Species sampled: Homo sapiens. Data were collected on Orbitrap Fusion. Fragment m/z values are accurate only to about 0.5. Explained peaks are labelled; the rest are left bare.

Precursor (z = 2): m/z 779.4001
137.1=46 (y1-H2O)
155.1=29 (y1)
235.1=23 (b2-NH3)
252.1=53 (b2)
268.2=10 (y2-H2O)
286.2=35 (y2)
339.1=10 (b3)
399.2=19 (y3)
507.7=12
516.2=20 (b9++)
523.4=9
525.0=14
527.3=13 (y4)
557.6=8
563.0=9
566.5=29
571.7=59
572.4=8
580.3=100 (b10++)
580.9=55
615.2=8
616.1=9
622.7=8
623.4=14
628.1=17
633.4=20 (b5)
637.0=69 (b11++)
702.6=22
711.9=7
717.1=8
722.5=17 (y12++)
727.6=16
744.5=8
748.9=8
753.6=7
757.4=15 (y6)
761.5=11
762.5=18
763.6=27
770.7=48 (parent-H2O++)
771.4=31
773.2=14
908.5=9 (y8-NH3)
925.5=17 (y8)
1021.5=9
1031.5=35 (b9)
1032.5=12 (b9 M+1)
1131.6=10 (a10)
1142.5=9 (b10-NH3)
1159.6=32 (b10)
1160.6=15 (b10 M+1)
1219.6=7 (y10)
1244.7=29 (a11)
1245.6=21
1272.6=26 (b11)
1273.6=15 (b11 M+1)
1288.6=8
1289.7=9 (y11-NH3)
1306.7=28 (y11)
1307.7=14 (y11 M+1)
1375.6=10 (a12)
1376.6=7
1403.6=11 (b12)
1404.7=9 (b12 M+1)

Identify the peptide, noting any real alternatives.
#1 NHSQR[+10.0083]PATEQLMK[+8.0142] - 99%

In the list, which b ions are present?
b2, b3, b5, b9, b10, b11 and b12.